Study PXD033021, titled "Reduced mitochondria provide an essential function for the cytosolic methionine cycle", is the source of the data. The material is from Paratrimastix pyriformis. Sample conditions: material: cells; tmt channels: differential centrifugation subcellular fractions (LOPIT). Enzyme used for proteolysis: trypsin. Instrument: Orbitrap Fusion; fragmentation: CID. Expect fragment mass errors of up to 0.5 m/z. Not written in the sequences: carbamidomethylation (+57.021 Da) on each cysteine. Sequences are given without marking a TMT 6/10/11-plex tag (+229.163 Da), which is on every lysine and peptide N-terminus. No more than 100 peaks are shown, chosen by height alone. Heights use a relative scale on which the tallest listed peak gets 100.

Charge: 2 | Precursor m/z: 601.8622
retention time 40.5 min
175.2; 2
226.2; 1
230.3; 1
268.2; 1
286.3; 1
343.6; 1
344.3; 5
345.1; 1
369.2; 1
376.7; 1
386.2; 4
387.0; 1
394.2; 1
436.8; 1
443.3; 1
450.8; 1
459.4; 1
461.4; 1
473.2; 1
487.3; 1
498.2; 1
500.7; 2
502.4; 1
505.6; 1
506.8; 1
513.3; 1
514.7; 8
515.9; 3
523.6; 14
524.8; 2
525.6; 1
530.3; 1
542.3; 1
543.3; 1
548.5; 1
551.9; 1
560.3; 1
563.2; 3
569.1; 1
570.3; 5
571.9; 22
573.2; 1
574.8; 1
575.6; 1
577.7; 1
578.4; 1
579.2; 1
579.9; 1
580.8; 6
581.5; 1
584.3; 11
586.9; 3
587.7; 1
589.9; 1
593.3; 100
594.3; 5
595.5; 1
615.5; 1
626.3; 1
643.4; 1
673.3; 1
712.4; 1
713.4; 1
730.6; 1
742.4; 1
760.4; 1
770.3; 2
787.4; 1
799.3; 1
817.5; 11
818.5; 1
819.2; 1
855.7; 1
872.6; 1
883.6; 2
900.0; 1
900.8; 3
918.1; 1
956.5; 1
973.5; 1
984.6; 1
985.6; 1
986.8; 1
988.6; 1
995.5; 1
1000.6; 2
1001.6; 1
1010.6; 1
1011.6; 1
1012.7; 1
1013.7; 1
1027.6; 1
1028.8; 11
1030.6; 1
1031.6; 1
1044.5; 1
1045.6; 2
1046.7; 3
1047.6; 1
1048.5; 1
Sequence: RGSLSGLQR, probability 0.98
Elemental formula: C47[13C]4H92N17[15N]O15
Monoisotopic mass: 1201.7094 Da
Explained intensity: 48%
Bond coverage: 3 of 8
Protein: PH domain-containing protein (PAPYR_4931, A0ABQ8UIS6)
Residues: 441-449
Taxon: Paratrimastix pyriformis
Identified fragments: 593.3: parent-18(2+), 817.5: y8, 1028.8: b8, 386.2: b1, 900.8: b7, 1000.6: a8, 818.5: y8 iso1